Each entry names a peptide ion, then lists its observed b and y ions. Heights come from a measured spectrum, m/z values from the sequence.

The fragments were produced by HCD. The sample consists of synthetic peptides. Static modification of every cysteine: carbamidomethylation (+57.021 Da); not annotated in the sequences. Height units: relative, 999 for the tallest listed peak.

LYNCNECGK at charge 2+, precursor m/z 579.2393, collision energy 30
147.113 20 y1
204.134 74 y2
277.155 186 b2
364.165 140 y3
384.144 26 y6^2+
391.198 36 b3
441.166 95 y7^2+
493.208 58 y4
522.697 115 y8^2+
551.228 7 b4
607.250 124 y5
767.281 267 y6
794.314 6 b6
881.324 999 y7
1044.387 224 y8

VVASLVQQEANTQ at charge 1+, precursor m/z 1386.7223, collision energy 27
147.076 21 y1
199.144 26 b2
248.124 60 y2
270.181 38 b3
357.213 96 b4
362.167 49 y3
433.204 55 y4
470.297 741 b5
562.247 79 y5
569.366 598 b6
690.305 395 y6
697.424 518 b7
818.364 615 y7
825.483 751 b8
917.432 162 y8
954.525 999 b9
1025.563 688 b10
1030.516 40 y9
1117.548 66 y10
1139.605 311 b11
1188.585 72 y11
1240.653 569 b12

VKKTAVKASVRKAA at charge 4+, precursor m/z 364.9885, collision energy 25
351.716 114 y7^2+
410.594 611 y12^3+
415.764 386 y8^2+
453.293 999 y13^3+
457.295 121 b9^2+
465.298 88 y9^2+
528.350 114 b5
551.341 418 y11^2+
615.388 274 y12^2+
631.389 246 y6
702.426 140 y7

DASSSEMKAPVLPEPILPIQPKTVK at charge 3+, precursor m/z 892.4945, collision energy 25
147.113 31 y1
187.071 32 b2
246.181 13 y2
274.103 29 b3
347.229 15 y3
361.135 11 b4
455.790 243 y8^2+
502.721 40 b10^2+
512.332 184 y9^2+
552.255 67 b11^2+
572.377 119 y5
577.210 35 b6
608.798 116 b12^2+
617.400 857 y11^2+
657.324 80 b13^2+
700.435 23 y6
708.250 50 b7
721.845 85 b14^2+
730.448 861 y13^2+
770.372 75 b15^2+
786.990 128 y14^2+
813.519 17 y7
826.914 88 b16^2+
836.345 29 b8
883.456 94 b17^2+
885.050 53 y16^2+
907.383 214 b9
910.572 999 y8
920.569 46 y17^2+
984.616 40 y18^2+
1023.656 185 y9
1050.137 32 y19^2+
1103.504 201 b11
1114.658 21 y20^2+
1136.740 39 y10
1158.174 24 y21^2+
1201.690 29 y22^2+
1216.588 607 b12
1233.793 271 y11
1362.836 15 y12
1442.683 104 b14
1459.888 58 y13

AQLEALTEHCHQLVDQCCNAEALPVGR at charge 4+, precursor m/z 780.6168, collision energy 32
175.119 187 y1
200.103 591 b2
214.634 152 y4^2+
232.140 97 y2
313.187 119 b3
331.209 92 y3
428.262 999 y4
442.230 32 b4
513.267 38 b5
541.346 289 y5
612.383 677 y6
741.425 557 y7
766.370 91 b13^2+
812.462 203 y8
815.904 135 b14^2+
873.417 135 b15^2+
926.505 112 y9
937.447 192 b16^2+
983.965 41 y17^2+
993.500 50 b9
1017.462 85 b17^2+

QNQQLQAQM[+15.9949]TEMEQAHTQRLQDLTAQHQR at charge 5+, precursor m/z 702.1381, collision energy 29
175.119 374 y1
243.109 224 b2
370.694 325 y6^2+
371.167 222 b3
427.236 152 y7^2+
440.236 211 y3
499.226 628 b4
612.310 458 b5
639.332 144 y5
644.337 186 y16^3+
687.351 401 y17^3+
731.031 484 y18^3+
740.369 359 b6
774.045 402 y19^3+
797.924 262 y13^2+
804.378 241 b20^3+
807.728 999 y20^3+
811.406 353 b7
856.740 809 y21^3+
866.453 567 y14^2+
899.426 238 y22^3+
923.101 396 b23^3+
923.105 396 y23^3+

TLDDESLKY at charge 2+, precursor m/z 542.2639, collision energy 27
182.081 116 y1
215.139 375 b2
310.176 186 y2
330.166 64 b3
423.260 34 y3
435.198 2 y7^2+
445.193 29 b4
491.740 44 y8^2+
510.292 65 y4
574.235 12 b5
639.335 66 y5
661.268 20 b6
754.362 124 y6
774.352 13 b7
869.389 999 y7
902.447 9 b8
982.473 71 y8

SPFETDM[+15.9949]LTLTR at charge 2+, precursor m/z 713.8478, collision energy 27
175.119 173 y1
185.092 544 b2
276.167 219 y2
332.160 486 b3
375.713 6 y6^2+
389.251 260 y3
461.203 515 b4
483.750 53 y8^2+
490.298 362 y4
548.271 14 y9^2+
562.251 120 b5
603.382 201 y5
621.805 278 y10^2+
670.332 831 y11^2+
677.278 124 b6
750.418 249 y6
824.313 37 b7
865.445 402 y7
937.397 51 b8
966.492 999 y8
1038.445 45 b9
1095.535 680 y9
1151.529 12 b10
1242.604 540 y10
1252.577 27 b11
1339.656 5 y11

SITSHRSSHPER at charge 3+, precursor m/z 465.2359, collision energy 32
175.119 106 y1
201.123 71 b2
401.214 96 y3
434.723 30 y7^2+
503.252 65 y8^2+
538.273 47 y4
546.768 205 y9^2+
597.292 999 y10^2+
653.834 33 y11^2+

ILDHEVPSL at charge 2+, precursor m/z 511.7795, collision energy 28
110.071 5 H immonium
132.102 175 y1
219.134 81 y2
227.175 20 b2
304.656 6 b5^2+
316.187 527 y3
342.202 6 b3
354.190 27 b6^2+
402.716 71 b7^2+
415.255 6 y4
446.232 48 b8^2+
479.261 38 b4
608.304 310 b5
681.357 2 y6
707.372 999 b6
796.384 26 y7
804.425 23 b7
891.457 156 b8
909.468 27 y8

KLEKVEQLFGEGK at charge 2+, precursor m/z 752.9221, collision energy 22
147.113 128 y1
204.134 617 y2
242.186 145 b2
333.177 88 y3
371.229 272 b3
390.198 452 y4
499.324 257 b4
537.267 368 y5
598.392 345 b5
632.333 430 y11^2+
650.351 127 y6
651.359 185 b11^2+
688.875 999 y12^2+
727.435 188 b6
778.409 211 y7
855.493 152 b7
907.452 476 y8
968.578 239 b8
1006.520 303 y9
1115.646 234 b9
1134.615 227 y10
1301.710 365 b11
1376.742 209 y12

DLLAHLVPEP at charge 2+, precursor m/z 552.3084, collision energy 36
116.071 999 y1
229.118 89 b2
245.113 24 y2
342.166 109 y3
342.202 43 b3
413.239 42 b4
550.298 492 b5
663.382 568 b6
762.451 387 b7
988.546 45 b9

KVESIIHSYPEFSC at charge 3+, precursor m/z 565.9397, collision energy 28
179.048 999 y1
228.171 20 b2
266.081 437 y2
357.213 15 b3
404.240 22 b7^2+
413.149 25 y3
447.756 44 b8^2+
529.287 76 b9^2+
557.329 21 b5
577.814 37 b10^2+
639.244 7 y5
642.335 301 b11^2+
670.413 32 b6
715.869 130 b12^2+
759.385 79 b13^2+
807.472 31 b7
894.504 22 b8
1057.568 102 b9
1283.663 22 b11